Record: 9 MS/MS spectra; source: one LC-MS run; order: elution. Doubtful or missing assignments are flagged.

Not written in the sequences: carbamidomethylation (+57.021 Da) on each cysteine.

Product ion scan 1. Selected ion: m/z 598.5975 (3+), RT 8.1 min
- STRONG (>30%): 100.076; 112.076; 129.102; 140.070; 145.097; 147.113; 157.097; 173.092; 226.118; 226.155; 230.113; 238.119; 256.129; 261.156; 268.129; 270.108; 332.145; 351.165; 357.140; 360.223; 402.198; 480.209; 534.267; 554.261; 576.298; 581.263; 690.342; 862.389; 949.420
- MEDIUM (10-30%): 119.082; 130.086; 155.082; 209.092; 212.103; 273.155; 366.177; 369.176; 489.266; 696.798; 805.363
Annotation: 147.11 y1 +K, 261.16 y2 +N, 360.22 y3 +V, 489.27 y4 +E, 576.30 y5 +S, 690.34 y6 +N, 805.36 y7 +D, 862.39 y8 +G, 949.42 y9 +S, 696.80 y14(2+), 173.09 b2 +AT, 402.20 b4 +TQ, 129.10 y1-H2O, 130.09 y1-NH3, 155.08 b2-H2O, 256.13 b3-H2O, 145.10 a2, 212.10 internal TQ-H2O, 226.12 internal QP, 230.11 internal TQ, 270.11 internal PGD, 357.14 internal PGDS
Top hit: ATTQPGDSSSGDNSEVNK 0.99

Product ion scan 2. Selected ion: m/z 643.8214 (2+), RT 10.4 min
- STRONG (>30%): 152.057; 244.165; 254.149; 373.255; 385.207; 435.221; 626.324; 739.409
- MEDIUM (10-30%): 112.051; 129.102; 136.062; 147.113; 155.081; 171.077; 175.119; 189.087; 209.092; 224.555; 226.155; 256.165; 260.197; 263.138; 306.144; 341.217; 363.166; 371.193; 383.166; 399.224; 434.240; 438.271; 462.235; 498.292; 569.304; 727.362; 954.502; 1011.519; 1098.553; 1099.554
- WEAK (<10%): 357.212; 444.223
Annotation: 147.11 y1 +K, 244.17 y2 +P, 569.30 y5 +PNN, 626.32 y6 +G, 739.41 y7 +I, 434.24 y8(2+) +Q, 954.50 y9 +S, 1011.52 y10 +G, 1098.55 y11 +S, 189.09 b2 +TS, 129.10 y1-H2O, 226.16 y2-H2O, 171.08 b2-H2O, 383.17 internal GPNN, 1099.55 y11+i
Top hit: TSSGSQIGPNNPK 0.99

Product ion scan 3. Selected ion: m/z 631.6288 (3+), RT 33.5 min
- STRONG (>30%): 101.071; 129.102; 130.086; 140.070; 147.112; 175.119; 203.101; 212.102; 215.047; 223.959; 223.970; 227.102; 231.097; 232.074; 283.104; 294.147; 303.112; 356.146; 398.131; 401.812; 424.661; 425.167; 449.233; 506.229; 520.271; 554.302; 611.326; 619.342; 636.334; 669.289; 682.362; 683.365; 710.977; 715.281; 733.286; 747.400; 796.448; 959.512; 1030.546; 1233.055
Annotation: 147.11 y1 +K, 449.23 y4 +TSN, 520.27 y5 +A, 619.34 y6 +V, 747.40 y7 +Q, 231.10 b2 +TE, 129.10 y1-H2O, 130.09 y1-NH3, 203.10 a2, 356.15 internal EPE, 101.07 imm(Q)
Top hit: TEPEESVAESSQVATSNK 0.90

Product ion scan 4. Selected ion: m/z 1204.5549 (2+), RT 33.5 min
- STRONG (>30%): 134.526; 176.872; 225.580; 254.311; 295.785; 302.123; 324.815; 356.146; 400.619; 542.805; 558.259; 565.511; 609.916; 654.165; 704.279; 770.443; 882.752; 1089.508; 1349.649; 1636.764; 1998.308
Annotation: 1349.65 y12, 1636.76 y15 +AES, 1089.51 y20(2+)
Top hit: TEPEESVAESSQVATSNKEEEK 0.60; other 0.40

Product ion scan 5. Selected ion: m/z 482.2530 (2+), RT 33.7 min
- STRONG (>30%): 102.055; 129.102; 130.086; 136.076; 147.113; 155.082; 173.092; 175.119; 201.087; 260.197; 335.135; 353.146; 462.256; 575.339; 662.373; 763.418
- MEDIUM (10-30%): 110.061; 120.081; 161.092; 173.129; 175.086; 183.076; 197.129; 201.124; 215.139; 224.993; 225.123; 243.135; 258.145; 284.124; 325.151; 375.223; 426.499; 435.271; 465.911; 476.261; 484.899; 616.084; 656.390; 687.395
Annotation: 147.11 y1 +K, 260.20 y2 +L, 375.22 y3 +D, 462.26 y4 +S, 575.34 y5 +L, 662.37 y6 +S, 763.42 y7 +T, 201.09 b2 +EA, 129.10 y1-H2O, 130.09 y1-NH3, 183.08 b2-H2O, 284.12 b3-H2O, 102.06 a1, 173.09 a2, 173.13 internal SL-CO, 201.12 internal SL
Top hit: EATSLSDLK 0.99

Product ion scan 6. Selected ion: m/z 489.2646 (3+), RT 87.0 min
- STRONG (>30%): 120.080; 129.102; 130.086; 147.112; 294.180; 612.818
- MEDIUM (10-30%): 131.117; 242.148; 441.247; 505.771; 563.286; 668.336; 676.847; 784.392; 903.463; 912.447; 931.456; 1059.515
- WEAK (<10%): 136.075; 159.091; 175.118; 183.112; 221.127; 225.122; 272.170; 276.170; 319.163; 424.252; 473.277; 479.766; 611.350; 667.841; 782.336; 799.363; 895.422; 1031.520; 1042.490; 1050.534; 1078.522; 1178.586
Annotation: 147.11 y1 +K, 294.18 y2 +F, 441.25 y3 +F, 221.13 y3(2+), 611.35 y5 +GL, 505.77 y8(2+) +RNE, 563.29 y9(2+) +D, 612.82 y10(2+) +V, 676.85 y11(2+) +Q, 242.15 b2 +IQ, 912.45 b8, 129.10 y1-H2O, 130.09 y1-NH3, 276.17 y2-H2O, 667.84 y11-H2O(2+), 668.34 y11-NH3(2+), 225.12 b2-NH3, 895.42 b8-NH3, 120.08 imm(F)
Top hit: IQVDRNEGLFFK 0.99

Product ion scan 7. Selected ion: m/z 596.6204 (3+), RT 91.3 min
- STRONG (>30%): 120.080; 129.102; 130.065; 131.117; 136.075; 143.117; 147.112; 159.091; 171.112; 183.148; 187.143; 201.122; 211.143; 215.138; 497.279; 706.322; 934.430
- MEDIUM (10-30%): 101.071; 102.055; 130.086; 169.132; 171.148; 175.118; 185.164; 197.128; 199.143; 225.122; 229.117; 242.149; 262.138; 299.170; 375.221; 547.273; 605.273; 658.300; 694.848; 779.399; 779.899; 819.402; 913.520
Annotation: 147.11 y1 +K, 262.14 y2 +D, 375.22 y3 +L, 605.27 y5 +DD, 706.32 y6 +T, 819.40 y7 +L, 934.43 y8 +D, 658.30 b7, 129.10 y1-H2O, 130.09 y1-NH3, 225.12 b2-H2O, 102.06 a1, 215.14 a2
Top hit: ELETAGGPVDLTDDLDK 0.99

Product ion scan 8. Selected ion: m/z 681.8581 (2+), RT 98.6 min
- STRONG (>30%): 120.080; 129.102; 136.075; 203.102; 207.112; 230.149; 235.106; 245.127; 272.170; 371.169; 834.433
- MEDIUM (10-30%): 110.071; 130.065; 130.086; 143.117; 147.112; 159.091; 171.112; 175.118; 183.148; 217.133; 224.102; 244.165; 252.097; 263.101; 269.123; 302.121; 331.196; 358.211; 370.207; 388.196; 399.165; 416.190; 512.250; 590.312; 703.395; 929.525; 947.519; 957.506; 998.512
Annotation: 203.10 y2 +PS, 331.20 y3 +K, 590.31 y6 +SAT, 703.40 y7 +L, 834.43 y8 +M, 947.52 y9 +I, 269.12 b3 +NGP, 416.19 b4 +F, 252.10 b3-NH3, 399.17 b4-NH3, 512.25 b5-NH3, 388.20 a4, 358.21 internal PFI, 120.08 imm(F)
Top hit: NGPFIMLSATKPS 0.99

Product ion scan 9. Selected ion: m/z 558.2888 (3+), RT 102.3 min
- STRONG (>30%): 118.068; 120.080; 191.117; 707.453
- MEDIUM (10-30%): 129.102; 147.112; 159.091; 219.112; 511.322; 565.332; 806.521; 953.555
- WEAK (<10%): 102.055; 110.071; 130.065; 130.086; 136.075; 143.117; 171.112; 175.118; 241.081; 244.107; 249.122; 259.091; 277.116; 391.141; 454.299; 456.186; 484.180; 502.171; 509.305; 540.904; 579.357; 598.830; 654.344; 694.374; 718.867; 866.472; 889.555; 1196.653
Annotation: 147.11 y1 +K, 454.30 y4 +PPL, 707.45 y6 +PR, 806.52 y7 +V, 953.56 y8 +M[Oxidation], 1196.65 y10 +GW, 598.83 y10(2+), 219.11 b2 +AF, 129.10 y1-H2O, 130.09 y1-NH3, 889.56 y8-CH4SO, 654.34 y11-H2O(2+), 718.87 y12-H2O(2+), 191.12 a2, 241.08 internal EE-H2O, 244.11 internal GW, 249.12 internal FE-CO, 259.09 internal EE, 277.12 internal FE, 391.14 internal GWM[Oxidation], 102.06 imm(E), 120.08 imm(F), 159.09 imm(W)
Top hit: AFEEGWM[Oxidation]VPRPPLK 0.99

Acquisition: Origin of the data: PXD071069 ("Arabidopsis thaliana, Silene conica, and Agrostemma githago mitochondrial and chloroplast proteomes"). Experimental condition: organism: Arabidopsis thaliana; strain: Col-0; material: purified chloroplasts from rosette leaves; time: about 9 weeks after sowing; medium: potting mix, short day (10 h light); extract: PreOmics iST lysis, S-trap tryptic digest. Cleaved with trypsin. Recorded with HCD fragmentation (instrument: Q Exactive HF).